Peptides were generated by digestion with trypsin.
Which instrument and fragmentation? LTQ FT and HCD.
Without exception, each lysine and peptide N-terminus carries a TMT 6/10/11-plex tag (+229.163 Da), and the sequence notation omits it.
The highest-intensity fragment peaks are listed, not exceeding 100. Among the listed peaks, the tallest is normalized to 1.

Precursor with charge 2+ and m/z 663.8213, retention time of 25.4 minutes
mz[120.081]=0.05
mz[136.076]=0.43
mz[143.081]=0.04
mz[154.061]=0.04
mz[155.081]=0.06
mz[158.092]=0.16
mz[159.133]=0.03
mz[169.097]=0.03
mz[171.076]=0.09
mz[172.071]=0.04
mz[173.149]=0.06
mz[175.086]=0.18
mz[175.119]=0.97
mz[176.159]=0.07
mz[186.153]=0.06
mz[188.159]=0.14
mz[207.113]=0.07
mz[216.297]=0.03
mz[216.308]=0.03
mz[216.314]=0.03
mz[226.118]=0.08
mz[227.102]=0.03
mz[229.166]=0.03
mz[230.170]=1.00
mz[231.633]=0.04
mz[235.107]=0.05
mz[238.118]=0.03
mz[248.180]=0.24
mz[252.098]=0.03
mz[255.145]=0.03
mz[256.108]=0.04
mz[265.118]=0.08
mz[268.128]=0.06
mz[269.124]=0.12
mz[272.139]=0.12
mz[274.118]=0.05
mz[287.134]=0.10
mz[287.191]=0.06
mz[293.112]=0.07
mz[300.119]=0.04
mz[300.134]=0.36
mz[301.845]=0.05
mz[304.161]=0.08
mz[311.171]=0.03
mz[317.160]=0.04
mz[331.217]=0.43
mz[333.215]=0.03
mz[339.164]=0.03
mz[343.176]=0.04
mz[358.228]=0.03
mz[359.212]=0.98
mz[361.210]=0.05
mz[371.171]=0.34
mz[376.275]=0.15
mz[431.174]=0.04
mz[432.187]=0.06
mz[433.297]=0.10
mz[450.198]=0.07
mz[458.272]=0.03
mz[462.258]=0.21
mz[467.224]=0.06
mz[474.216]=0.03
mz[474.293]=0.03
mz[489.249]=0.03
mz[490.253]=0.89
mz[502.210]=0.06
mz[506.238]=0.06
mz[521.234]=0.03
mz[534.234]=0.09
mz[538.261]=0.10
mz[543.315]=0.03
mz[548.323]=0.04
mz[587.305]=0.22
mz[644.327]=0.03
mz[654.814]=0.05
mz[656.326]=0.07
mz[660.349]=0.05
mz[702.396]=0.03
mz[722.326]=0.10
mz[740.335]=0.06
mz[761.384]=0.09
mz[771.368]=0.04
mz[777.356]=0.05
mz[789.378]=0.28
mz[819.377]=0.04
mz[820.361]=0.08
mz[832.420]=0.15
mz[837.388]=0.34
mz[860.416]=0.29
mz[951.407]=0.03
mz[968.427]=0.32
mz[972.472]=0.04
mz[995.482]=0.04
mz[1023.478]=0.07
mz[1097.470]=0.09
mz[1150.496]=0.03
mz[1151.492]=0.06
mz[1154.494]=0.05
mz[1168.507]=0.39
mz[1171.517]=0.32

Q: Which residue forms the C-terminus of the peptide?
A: R, arginine.

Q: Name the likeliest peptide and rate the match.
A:
1. EMPW[Oxidation]AYER [0.90]

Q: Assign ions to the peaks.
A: 230.17 -> whole tag; 359.21 -> b1; 175.12 -> y1; 490.25 -> b2; 331.22 -> a1; 136.08 -> Imm-Y; 300.13 -> int(PW[Oxidation]); 371.17 -> int(PW[Oxidation]A); 837.39 -> y6; 968.43 -> y7; 860.42 -> b5; 789.38 -> b4; 587.31 -> b3; 462.26 -> a2; 158.09 -> y1-NH3; 832.42 -> a5; 272.14 -> int(PW[Oxidation]-CO); 722.33 -> y5-H2O; 538.26 -> y4; 287.13 -> y2-NH3; 534.23 -> int(PW[Oxidation]AY); 761.38 -> a4; 265.12 -> int(YE-CO); 304.16 -> y2; 820.36 -> y6-NH3; 450.20 -> y3-NH3; 207.11 -> int(AY-CO); 1023.48 -> b6; 293.11 -> int(YE); 740.34 -> y5; 467.22 -> y3; 502.21 -> int(MPW[Oxidation]A); 235.11 -> int(AY); 274.12 -> int(W[Oxidation]A); 654.81 -> parent-H2O++; 819.38 -> y6-H2O; 431.17 -> int(MPW[Oxidation]); 995.48 -> a6; 771.37 -> b4-H2O; 521.23 -> y4-NH3; 951.41 -> y7-NH3

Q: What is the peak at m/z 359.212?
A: The peak at m/z 359.212 is the ion b1, which here means the first residue (E), charge 1+.

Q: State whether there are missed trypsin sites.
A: No.